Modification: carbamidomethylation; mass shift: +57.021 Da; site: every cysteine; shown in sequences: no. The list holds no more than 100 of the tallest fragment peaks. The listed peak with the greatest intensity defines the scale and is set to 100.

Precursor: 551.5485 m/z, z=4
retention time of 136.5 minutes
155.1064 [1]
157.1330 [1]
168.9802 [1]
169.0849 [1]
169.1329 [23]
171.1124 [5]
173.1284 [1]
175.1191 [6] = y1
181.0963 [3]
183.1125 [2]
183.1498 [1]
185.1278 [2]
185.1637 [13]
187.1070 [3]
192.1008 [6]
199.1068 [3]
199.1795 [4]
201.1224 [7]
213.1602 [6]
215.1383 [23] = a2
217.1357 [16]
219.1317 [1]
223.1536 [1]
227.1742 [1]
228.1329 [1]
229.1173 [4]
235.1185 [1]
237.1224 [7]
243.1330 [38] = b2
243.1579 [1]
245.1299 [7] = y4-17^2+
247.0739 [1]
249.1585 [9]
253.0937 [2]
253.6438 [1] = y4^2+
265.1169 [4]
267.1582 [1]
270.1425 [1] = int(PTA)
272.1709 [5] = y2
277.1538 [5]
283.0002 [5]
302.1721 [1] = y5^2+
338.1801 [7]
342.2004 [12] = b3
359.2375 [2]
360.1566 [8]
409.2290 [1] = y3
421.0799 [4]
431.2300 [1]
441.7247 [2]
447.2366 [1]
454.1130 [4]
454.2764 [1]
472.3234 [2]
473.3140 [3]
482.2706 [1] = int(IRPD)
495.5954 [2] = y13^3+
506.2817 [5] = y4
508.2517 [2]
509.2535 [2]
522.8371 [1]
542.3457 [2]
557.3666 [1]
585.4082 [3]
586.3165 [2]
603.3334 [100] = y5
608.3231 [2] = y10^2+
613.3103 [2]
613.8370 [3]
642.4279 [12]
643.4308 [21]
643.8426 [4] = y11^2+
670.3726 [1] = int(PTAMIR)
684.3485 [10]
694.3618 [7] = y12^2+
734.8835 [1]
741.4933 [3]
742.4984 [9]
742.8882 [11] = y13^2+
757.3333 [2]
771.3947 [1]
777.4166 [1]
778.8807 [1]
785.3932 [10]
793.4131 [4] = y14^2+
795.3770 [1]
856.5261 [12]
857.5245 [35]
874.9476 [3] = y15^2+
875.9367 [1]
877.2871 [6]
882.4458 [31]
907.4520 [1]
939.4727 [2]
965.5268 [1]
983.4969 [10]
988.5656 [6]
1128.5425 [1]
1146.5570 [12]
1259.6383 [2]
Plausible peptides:
  IEVLYTPTAMIRPDPPHPR 99%
Calculated monoisotopic mass: 2202.1619 Da
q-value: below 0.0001
Source protein: Cell adhesion molecule 3 (CADM3, G7ME45)
Location: 259-277
Organism: Macaca mulatta

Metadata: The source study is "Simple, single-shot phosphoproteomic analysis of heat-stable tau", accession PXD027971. The study's record names Macaca mulatta and Rattus norvegicus. Digestion: trypsin. Spectra were acquired on Q Exactive.